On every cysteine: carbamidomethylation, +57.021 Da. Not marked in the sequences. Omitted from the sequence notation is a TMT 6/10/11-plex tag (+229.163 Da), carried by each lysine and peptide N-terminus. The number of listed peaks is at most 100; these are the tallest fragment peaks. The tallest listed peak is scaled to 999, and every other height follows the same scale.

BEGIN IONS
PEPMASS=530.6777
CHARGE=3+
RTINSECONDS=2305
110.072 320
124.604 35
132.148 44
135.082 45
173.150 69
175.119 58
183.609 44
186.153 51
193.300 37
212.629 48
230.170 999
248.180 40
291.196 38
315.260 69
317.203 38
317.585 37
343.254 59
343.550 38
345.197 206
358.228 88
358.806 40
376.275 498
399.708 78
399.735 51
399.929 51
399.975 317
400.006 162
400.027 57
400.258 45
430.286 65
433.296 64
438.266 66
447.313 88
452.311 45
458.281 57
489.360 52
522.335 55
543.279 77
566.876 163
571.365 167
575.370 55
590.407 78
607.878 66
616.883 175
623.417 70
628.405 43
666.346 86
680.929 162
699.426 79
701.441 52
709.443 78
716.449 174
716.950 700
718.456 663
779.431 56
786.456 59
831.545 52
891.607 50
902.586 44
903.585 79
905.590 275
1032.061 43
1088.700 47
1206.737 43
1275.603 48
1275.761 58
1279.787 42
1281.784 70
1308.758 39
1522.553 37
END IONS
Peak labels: 376.28 -> y1 +K; 891.61 -> y4 +SAK; 566.88 -> y6^2 +LQ; 623.42 -> y7^2 +L; 345.20 -> b1 +D; 458.28 -> b2 +L; 571.37 -> b3 +L; 699.43 -> b4 +Q; 786.46 -> b5 +S; 607.88 -> b7^2 +AK; 317.20 -> a1; 430.29 -> a2; 230.17 -> tag ion
Best candidate: DLLQSAKK (almost certain)
PTMs: only the fixed ones | Theoretical neutral mass: 1589.0121 Da | Explained intensity: 31% | Residues whose order the peaks leave open: A6-K7

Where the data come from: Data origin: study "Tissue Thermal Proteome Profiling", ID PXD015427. This one is from Rattus norvegicus. Enzyme: trypsin. The spectra come from Q Exactive, and fragmentation was by HCD.